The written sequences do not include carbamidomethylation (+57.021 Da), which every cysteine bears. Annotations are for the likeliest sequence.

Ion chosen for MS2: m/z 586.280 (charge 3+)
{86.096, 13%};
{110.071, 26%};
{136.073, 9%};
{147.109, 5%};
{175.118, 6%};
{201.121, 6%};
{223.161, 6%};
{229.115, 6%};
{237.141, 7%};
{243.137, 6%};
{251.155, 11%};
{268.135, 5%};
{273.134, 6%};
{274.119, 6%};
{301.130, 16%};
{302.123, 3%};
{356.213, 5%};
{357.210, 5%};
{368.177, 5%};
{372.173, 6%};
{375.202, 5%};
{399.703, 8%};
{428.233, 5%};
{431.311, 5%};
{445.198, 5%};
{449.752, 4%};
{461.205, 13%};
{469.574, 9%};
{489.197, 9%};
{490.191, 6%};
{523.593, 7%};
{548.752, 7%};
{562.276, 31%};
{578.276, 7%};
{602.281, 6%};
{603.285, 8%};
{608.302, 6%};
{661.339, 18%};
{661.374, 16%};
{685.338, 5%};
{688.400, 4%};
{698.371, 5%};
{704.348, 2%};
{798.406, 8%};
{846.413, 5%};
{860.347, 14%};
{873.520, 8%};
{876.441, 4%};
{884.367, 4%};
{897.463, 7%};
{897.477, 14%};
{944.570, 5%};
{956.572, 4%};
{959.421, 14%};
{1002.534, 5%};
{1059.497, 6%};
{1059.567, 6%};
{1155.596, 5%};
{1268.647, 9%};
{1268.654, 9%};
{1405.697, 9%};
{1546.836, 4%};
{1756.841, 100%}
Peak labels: 175.118 (y1 +R); 562.276 (y4 +CLN); 661.339 (y5 +V); 798.406 (y6 +H); 399.703 (y6^2); 897.477 (y7 +V); 578.276 (y9^2 +EE); 1268.647 (y10 +L); 1405.697 (y11 +H); 523.593 (y12^3 +Y); 489.197 (b4); 602.281 (b5 +L); 860.347 (b7 +EE); 959.421 (b8 +V); 548.752 (b9^2 +H); 273.134 (y4-NH3^2); 372.173 (int LEE); 86.096 (imm(L/I)); 110.071 (imm(H)); 136.073 (imm(Y))
Possible sequences:
* GMYHLEEVHVCLNR (99%)
Elemental formula: C75H117N23O22S2
Matched intensity: 39%
Bonds covered: 9 of 13
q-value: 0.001
Observed mass: 1755.818 Da
Residues whose order the peaks leave open: G1-M2, C11-N13

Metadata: This one is from Schistosoma haematobium. Adult/egg ES from 72 h serum-free Basch culture, tegument by freeze/thaw/vortex, SEA by urea/SDS lysis; OFFGEL fractionation (24 fractions) or in-solution trypsin digest; C18 nanoLC, TripleTOF 5600 DDA (IDA, top 20). Sample conditions: run type: fraction series; strain: Egyptian strain; extract: OFFGEL fraction, trypsin digest; fraction: 2. The enzyme used for digestion was trypsin. MS/MS acquired on TripleTOF 5600.